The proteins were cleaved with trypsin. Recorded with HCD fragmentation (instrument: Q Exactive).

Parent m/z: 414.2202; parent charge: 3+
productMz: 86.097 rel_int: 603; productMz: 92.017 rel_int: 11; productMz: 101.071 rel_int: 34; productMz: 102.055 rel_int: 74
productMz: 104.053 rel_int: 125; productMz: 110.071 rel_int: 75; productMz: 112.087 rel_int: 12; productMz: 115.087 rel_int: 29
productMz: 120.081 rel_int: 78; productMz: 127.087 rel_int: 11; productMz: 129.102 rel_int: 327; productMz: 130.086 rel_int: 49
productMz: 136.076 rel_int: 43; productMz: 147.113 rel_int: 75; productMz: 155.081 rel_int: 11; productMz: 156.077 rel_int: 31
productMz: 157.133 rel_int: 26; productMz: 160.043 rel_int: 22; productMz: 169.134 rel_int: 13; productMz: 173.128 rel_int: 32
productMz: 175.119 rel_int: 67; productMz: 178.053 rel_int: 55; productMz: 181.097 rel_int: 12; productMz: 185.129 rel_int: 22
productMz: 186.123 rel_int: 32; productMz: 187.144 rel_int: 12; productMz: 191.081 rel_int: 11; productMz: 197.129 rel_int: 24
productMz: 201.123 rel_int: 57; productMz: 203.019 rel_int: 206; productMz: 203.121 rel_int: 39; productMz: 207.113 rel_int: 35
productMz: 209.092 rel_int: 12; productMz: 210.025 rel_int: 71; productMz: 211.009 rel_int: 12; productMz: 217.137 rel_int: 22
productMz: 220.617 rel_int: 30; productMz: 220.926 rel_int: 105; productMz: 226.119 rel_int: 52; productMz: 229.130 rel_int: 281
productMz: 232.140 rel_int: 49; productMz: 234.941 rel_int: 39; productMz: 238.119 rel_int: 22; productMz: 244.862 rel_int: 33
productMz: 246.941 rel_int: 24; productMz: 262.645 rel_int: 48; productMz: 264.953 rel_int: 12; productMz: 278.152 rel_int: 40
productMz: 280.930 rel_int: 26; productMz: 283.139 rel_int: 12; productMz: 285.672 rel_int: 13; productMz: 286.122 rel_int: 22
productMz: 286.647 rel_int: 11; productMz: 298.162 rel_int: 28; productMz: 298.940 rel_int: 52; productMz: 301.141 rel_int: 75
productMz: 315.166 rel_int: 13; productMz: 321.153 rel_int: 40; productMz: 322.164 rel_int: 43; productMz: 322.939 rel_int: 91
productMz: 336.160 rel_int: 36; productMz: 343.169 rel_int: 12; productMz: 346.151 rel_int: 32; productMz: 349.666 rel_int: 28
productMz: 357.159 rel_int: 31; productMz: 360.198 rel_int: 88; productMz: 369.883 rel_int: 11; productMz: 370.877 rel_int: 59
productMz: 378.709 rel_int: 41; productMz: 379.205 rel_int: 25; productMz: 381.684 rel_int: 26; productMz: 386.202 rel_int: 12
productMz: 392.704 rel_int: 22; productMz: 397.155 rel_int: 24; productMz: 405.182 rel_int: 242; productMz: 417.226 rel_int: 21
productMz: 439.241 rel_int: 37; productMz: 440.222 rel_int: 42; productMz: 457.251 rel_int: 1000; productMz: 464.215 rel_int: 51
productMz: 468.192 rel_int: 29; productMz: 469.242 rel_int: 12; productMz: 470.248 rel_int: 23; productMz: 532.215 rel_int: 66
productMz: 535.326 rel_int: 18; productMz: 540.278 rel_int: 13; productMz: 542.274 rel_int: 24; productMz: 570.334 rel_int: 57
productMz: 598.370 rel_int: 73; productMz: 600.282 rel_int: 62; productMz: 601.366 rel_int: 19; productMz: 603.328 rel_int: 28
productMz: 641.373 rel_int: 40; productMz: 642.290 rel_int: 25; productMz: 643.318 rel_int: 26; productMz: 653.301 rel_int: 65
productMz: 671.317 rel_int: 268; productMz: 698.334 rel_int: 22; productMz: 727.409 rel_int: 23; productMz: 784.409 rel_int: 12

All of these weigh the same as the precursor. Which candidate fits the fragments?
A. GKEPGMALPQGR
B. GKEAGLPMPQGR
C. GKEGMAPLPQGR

GKEPGMALPQGR (A).

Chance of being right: 99%
Fragment ions:
175.119 → y_1
232.140 → y_2
360.198 → y_3
457.251 → y_4
229.130 → y_4++
570.334 → y_5
285.672 → y_5++
641.373 → y_6
186.123 → b_2
315.166 → b_3
469.242 → b_5
600.282 → b_6
671.317 → b_7
336.160 → b_7++
784.409 → b_8
392.704 → b_8++
343.169 → y_3-NH3
439.241 → y_4-H2O
440.222 → y_4-NH3
220.617 → y_4-NH3++
226.119 → b_5-H2O++
653.301 → b_7-H2O
127.087 → internal PG-CO
155.081 → internal PG
157.133 → internal AL-CO
185.129 → internal AL
283.139 → internal PQG
286.122 → internal PGM
357.159 → internal PGMA
86.097 → immonium L/I
101.071 → immonium Q
102.055 → immonium E
104.053 → immonium M
112.087 → immonium R-NH3